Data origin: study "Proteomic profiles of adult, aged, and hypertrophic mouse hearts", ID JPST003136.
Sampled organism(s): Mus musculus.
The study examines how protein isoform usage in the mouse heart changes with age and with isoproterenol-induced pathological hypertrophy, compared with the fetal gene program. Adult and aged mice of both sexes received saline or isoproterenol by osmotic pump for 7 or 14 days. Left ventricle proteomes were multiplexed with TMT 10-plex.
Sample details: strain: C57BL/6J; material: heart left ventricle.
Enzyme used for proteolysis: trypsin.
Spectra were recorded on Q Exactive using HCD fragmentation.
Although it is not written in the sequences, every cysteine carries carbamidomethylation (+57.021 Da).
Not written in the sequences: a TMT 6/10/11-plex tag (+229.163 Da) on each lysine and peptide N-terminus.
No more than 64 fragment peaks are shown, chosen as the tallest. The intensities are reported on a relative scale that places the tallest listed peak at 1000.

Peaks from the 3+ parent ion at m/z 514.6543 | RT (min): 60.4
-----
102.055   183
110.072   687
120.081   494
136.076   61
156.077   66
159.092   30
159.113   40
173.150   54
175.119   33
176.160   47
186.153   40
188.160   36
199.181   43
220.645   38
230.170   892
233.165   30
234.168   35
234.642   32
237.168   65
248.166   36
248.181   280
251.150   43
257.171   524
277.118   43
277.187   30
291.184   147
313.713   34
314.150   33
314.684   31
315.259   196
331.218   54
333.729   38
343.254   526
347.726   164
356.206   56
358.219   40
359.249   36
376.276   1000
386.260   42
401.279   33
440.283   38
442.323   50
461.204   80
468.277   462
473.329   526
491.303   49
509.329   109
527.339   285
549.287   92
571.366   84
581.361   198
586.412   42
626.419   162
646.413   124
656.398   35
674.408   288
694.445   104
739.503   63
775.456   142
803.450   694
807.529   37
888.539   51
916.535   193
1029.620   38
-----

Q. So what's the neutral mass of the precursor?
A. Take the m/z, subtract 1.00728, multiply what remains by 3, and you get 1540.941 Da.

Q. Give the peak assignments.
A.
- y1+ +K, 376.28
- y2++ +H, 257.17
- y3+ +L, 626.42
- y3++, 313.71
- y4+ +L, 739.50
- b1+ +L, 343.25
- b3+ +PS, 527.34
- b4+ +F, 674.41
- b5+ +E, 803.45
- b6+ +L, 916.54
- b7+ +L, 1029.62
- y1-NH3+, 359.25
- b3-H2O+, 509.33
- b4-H2O+, 656.40
- a1+, 315.26
- a4+, 646.41
- a5+, 775.46
- a6+, 888.54
- internal LH, 251.15
- internal FE, 277.12
- internal PSFE, 461.20
- immonium E, 102.06
- immonium H, 110.07
- immonium F, 120.08
- tag ion, 230.17

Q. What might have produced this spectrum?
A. LPSFELLHK
Est. probability: 99%
Close rivals: none found
Further peaks fit a co-eluting peptide: THILLFLPK (3+, m/z 514.01): b2+ 468.28, y2+ 473.33, b3+ 581.36, y3+ 586.41, b4+ 694.45, b5+ 807.53